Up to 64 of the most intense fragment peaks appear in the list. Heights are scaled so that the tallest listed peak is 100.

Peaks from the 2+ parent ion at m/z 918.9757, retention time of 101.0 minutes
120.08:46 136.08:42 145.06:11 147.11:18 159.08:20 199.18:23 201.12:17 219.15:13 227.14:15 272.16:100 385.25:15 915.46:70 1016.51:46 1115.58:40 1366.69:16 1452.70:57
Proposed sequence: SALISSYVTPVDFFYK (probable)
PTMs: none
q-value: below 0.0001
Protein match: Sulfite oxidase (SO, A0A3Q7FE34)
Position in protein: 35-50
Measured neutral mass: 1835.937 Da
Annotation:
b3: 272.16
y7: 915.46
y12: 1452.70
y8: 1016.51
immonium F: 120.08
immonium Y: 136.08
y9: 1115.58
b2: 159.08
y1: 147.11
int. IS: 201.12
b4: 385.25

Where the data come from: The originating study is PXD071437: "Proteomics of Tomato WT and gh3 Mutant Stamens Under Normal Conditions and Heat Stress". Biological source: Solanum lycopersicum. Recorded for this sample: strain: Micro-Tom; material: stamens from 10 mm floral buds. The proteins had been digested by trypsin. MS/MS acquired on Q Exactive.